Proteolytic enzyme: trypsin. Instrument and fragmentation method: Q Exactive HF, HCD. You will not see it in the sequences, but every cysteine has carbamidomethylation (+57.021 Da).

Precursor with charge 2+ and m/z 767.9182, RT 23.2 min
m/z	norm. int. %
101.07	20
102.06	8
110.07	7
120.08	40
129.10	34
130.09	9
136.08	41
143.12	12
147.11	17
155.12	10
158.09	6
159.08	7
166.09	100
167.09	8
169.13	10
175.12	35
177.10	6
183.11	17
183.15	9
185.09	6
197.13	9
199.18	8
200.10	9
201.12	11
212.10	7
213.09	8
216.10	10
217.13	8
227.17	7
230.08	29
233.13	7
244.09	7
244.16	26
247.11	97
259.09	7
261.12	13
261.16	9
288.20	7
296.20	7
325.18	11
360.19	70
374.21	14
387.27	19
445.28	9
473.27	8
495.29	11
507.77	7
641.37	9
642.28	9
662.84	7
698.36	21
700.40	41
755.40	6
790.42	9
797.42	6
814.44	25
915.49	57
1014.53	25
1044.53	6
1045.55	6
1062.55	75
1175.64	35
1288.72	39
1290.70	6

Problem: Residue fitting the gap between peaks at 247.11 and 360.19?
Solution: With a residue mass of 113.08, leucine or isoleucine (L/I) matches the gap of 113.08.

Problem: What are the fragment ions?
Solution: 175.12 -> y1+; 288.20 -> y2+; 387.27 -> y3+; 700.40 -> y6+; 814.44 -> y7+; 915.49 -> y8+; 1062.55 -> y9+; 1175.64 -> y10+; 1288.72 -> y11+; 247.11 -> b2+; 360.19 -> b3+; 473.27 -> b4+; 158.09 -> y1-NH3+; 797.42 -> y7-NH3+; 1044.53 -> y9-H2O+; 183.11 -> b2-CH4SO+; 296.20 -> b3-CH4SO+; 445.28 -> a4+; 199.18 -> int. LL-CO; 212.10 -> int. NP; 216.10 -> int. TN; 227.17 -> int. LL; 233.13 -> int. M[Oxidation]L-CO; 261.12 -> int. M[Oxidation]L; 120.08 -> immonium F; 1045.55 -> y9-H2O+ 13C

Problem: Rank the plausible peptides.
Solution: VM[Oxidation]LLFTNPTDVLR - 99%

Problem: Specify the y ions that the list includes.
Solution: y1, y2, y3, y6, y7, y8, y9, y10 and y11.

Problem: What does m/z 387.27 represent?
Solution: At m/z 387.27 the ion is y3+, which denotes the last 3 residues (VLR), charge 1+.